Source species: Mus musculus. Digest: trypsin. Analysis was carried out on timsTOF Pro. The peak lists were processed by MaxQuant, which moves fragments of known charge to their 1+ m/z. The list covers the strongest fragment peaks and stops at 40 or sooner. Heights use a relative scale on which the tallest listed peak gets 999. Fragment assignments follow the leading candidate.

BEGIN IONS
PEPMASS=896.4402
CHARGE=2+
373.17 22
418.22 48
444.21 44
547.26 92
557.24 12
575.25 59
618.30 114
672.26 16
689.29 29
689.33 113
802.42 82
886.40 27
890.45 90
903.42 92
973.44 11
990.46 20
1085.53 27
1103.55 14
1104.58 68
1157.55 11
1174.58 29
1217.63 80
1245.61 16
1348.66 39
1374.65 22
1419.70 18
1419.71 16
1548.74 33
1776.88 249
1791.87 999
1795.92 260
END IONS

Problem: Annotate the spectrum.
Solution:
| m/z | ion |
|---|---|
| 418.22 | y3 |
| 547.26 | y4 |
| 618.30 | y5 |
| 689.33 | y6 |
| 802.42 | y7 |
| 1217.63 | y10 |
| 1348.66 | y11 |
| 1419.70 | y12 |
| 1548.74 | y13 |
| 373.17 | b4 |
| 444.21 | b5 |
| 575.25 | b6 |
| 689.29 | b7 |
| 903.42 | b8 |
| 990.46 | b9 |
| 1103.55 | b10 |
| 1174.58 | b11 |
| 1245.61 | b12 |
| 1374.65 | b13 |
| 557.24 | b6-H2O |
| 672.26 | b7-NH3 |
| 886.40 | b8-NH3 |
| 1085.53 | b10-H2O |
| 1157.55 | b11-NH3 |
| 1791.87 | prec |

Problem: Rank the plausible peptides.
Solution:
#1 SGVEAMNK[hydroxyisobutyryl]SLAAEWGR (90%)

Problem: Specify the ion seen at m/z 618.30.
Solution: The peak at m/z 618.30 comes from y5, that is, the last 5 residues (AEWGR), charge 1+.

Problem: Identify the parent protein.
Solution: 2,4-dienoyl-CoA reductase [(3E)-enoyl-CoA-producing], mitochondrial (Decr1, Q9CQ62), residues 215 to 230.